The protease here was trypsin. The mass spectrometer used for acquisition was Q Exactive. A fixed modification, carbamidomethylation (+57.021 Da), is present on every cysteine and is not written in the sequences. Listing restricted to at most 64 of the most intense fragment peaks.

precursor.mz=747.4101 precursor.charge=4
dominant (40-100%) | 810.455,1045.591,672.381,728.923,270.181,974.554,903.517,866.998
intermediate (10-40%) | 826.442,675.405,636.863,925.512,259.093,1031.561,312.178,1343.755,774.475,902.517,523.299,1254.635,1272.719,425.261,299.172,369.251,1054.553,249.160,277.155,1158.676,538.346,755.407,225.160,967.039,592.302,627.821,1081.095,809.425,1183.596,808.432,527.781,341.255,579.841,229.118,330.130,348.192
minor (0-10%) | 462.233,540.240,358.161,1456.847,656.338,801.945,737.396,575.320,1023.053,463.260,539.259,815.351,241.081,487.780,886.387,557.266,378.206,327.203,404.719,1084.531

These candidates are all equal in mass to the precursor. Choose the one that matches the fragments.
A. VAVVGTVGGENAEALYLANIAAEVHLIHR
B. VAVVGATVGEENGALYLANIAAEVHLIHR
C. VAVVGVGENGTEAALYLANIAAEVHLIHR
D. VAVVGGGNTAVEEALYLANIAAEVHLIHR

VAVVGGGNTAVEEALYLANIAAEVHLIHR, listed as D.

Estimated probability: 99%
Peak assignments: y2 at 312.178, y3 at 425.261, y4 at 538.346, y5 at 675.405, y6 at 774.475, y7 at 903.517, y8 at 974.554, y8^2+ at 487.780, y9 at 1045.591, y9^2+ at 523.299, y10 at 1158.676, y10^2+ at 579.841, y11 at 1272.719, y11^2+ at 636.863, y12 at 1343.755, y12^2+ at 672.381, y13 at 1456.847, y13^2+ at 728.923, y14^2+ at 810.455, y15^2+ at 866.998, y16^2+ at 902.517, y17^2+ at 967.039, y18^2+ at 1031.561, y19^2+ at 1081.095, b3 at 270.181, b4 at 369.251, b9 at 755.407, b10 at 826.442, b11 at 925.512, b12 at 1054.553, b13 at 1183.596, b14 at 1254.635, y14-NH3^2+ at 801.945, y18-NH3^2+ at 1023.053, b9-H2O at 737.396, b10-H2O at 808.432, a4 at 341.255, VE internal at 229.118, EE-H2O internal at 241.081, LY-CO internal at 249.160, EE internal at 259.093, LY internal at 277.155, LAN internal at 299.172, AVVG internal at 327.203, EEA internal at 330.130, ALY internal at 348.192, VEE internal at 358.161, YLAN internal at 462.233